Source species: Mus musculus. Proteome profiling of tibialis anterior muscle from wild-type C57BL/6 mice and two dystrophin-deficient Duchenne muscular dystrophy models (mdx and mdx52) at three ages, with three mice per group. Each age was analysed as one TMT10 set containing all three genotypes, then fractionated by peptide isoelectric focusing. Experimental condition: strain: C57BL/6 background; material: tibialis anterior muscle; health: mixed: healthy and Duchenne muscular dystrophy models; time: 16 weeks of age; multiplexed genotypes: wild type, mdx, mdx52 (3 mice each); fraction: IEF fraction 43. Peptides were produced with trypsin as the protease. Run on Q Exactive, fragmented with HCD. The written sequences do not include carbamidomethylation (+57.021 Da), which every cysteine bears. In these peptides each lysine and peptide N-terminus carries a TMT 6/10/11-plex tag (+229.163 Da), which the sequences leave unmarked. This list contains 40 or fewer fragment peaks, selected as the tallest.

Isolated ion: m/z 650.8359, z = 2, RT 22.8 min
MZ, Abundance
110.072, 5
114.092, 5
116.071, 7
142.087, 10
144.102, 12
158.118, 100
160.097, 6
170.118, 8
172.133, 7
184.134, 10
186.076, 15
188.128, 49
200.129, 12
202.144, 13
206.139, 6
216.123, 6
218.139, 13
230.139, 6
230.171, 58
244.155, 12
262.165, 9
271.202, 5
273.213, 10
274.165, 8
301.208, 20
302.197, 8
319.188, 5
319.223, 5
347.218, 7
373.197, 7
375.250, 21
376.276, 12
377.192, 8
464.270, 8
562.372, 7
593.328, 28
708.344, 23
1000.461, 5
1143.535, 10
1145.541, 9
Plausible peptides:
1) AYEDGCK (90%)
Formula: C50[13C]8H91N11[15N]2O18S
Monoisotopic mass: 1299.6535 Da
Precursor mass error: +2.9 ppm
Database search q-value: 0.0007
Order taken from the database: E3-D4, G5-C6
Fragment assignments:
- tag ion, 230.17
- a1, 273.21
- b1, 301.21
- y1, 376.28
- b2, 464.27
- y3, 593.33
- b4, 708.34
- y6, 1000.46